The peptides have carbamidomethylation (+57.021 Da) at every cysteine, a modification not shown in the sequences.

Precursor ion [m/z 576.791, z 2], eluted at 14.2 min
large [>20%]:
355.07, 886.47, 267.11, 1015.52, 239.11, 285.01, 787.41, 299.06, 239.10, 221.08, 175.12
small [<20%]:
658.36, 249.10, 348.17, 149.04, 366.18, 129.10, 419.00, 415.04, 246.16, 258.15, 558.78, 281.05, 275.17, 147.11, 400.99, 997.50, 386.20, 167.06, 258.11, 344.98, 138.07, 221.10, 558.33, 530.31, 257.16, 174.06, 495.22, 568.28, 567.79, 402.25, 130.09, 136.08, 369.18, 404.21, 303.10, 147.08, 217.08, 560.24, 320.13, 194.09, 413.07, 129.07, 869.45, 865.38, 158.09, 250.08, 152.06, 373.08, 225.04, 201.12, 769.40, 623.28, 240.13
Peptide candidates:
* HEVEQQNIR, 99%
Formula: C47H77N17O17
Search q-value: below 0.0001
Source protein: Serine/threonine-protein kinase TAO3 (TAOK3, Q9H2K8)
Measured neutral mass: 1151.567 Da
Residues the ladder does not order: none
Labelled peaks: 158.09 -> y_1-NH3, 175.12 -> y_1, 239.11 -> a_2, 249.10 -> b_2-H2O, 258.11 -> internal EQ, 267.11 -> b_2, 348.17 -> b_3-H2O, 366.18 -> b_3, 402.25 -> y_3, 495.22 -> b_4, 530.31 -> y_4, 567.79 -> p-H2O^2, 568.28 -> p-NH3^2, 623.28 -> b_5, 658.36 -> y_5, 769.40 -> y_6-H2O, 787.41 -> y_6, 865.38 -> b_7, 869.45 -> y_7-NH3, 886.47 -> y_7, 997.50 -> y_8-H2O, 1015.52 -> y_8

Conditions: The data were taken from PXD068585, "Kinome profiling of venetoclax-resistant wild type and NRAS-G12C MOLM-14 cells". Sample origin: Homo sapiens. Experimental condition: strain: MOLM-14; material: cells; genotype: NRAS G12C; extract: multiplexed kinase inhibitor bead enrichment. Protease used: trypsin. Run on Q Exactive HF, fragmented with HCD.